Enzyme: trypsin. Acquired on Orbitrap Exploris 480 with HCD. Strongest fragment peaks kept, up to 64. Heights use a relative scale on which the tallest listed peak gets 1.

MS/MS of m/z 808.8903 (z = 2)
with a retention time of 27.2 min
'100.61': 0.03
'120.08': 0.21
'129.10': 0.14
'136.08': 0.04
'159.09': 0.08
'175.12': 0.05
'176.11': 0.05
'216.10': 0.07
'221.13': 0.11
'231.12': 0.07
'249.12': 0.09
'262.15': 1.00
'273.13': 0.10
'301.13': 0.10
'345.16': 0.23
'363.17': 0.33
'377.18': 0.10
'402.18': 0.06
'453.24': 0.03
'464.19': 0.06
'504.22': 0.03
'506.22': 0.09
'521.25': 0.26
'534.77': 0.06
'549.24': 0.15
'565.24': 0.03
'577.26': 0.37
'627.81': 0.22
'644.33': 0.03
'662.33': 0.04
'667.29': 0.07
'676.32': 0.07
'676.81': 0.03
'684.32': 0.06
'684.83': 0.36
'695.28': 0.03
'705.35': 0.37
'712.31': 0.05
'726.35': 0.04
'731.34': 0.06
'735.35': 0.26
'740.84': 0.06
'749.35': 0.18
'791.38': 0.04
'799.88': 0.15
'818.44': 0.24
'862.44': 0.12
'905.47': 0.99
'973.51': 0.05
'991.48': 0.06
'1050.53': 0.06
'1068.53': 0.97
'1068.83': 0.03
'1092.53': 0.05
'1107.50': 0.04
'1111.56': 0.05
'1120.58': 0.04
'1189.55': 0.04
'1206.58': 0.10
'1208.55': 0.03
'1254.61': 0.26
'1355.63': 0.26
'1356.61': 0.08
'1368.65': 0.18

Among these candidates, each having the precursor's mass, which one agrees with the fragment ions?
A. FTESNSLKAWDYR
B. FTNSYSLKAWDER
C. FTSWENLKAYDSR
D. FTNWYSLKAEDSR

D (FTNWYSLKAEDSR). Count of matched b and y ions: 5 for A, 8 for B, 8 for C and 22 for D.

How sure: 99%
Fragment assignments:
- 262.15: y2
- 905.47: y8
- 1068.53: y9
- 577.26: y5
- 705.35: y6
- 684.83: y11++
- 363.17: b3
- 735.35: y12++
- 1254.61: y10
- 1355.63: b11
- 521.25: a4
- 818.44: y7
- 345.16: b3-H2O
- 627.81: y10++
- 120.08: imm F
- 1368.65: y11
- 549.24: b4
- 799.88: p-H2O++
- 221.13: a2
- 273.13: int. NW-CO
- 377.18: y3
- 301.13: int. NW
- 249.12: b2
- 506.22: y4
- 159.09: imm W
- 216.10: int. TN
- 676.32: y11-NH3++
- 534.77: y9++
- 464.19: int. NWY
- 1050.53: y9-H2O
- 402.18: int. TNW
- 684.32: a5
- 175.12: y1
- 712.31: b5
- 1111.56: b9
- 136.08: imm Y
- 726.35: y12-H2O++
- 695.28: b5-NH3
- 453.24: y8++
- 565.24: int. TNWY